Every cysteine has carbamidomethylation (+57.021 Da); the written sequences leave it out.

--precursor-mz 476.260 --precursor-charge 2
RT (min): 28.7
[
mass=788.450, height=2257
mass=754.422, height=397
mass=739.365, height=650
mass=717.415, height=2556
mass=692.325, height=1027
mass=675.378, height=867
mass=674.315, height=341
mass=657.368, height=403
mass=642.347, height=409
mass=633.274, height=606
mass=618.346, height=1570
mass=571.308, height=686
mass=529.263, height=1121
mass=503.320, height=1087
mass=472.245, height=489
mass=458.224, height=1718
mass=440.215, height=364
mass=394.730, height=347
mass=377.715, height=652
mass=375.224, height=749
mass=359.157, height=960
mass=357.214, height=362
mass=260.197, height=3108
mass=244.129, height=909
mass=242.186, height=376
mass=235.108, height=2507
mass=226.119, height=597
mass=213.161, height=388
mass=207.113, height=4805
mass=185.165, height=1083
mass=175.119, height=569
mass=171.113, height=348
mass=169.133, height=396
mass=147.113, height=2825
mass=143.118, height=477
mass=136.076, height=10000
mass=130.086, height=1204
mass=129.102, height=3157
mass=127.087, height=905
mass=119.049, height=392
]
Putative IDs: {"YAVDKDIK": 0.99}
Calculated monoisotopic mass: 950.5073 Da | Backbone bonds with an ion: 7 of 7 | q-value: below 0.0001 | Protein match: Phosphoenolpyruvate carboxylase (A0A3Q7IBX1) | Protein positions: 794-801 | Protein's organism: Solanum lycopersicum | Measured neutral mass: 950.505 Da
Matched peaks:
136.076 → Imm-Y
207.113 → a2
129.102 → y1-H2O
260.197 → y2
147.113 → y1
717.415 → y6
235.108 → b2
788.450 → y7
458.224 → internal VDKD
618.346 → y5
130.086 → y1-NH3
503.320 → y4
692.325 → b6
359.157 → internal DKD
244.129 → internal DK
375.224 → y3
143.118 → internal AV-CO
242.186 → y2-H2O
357.214 → y3-H2O
171.113 → internal AV
394.730 → y7(2+)
674.315 → b6-H2O

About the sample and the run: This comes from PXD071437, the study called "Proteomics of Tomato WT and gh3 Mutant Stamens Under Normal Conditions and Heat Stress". Sample origin: Solanum lycopersicum. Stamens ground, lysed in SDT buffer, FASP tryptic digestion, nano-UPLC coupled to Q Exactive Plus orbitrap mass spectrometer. Sample conditions: strain: Micro-Tom; material: stamens from 10 mm floral buds. Protein cleavage by trypsin.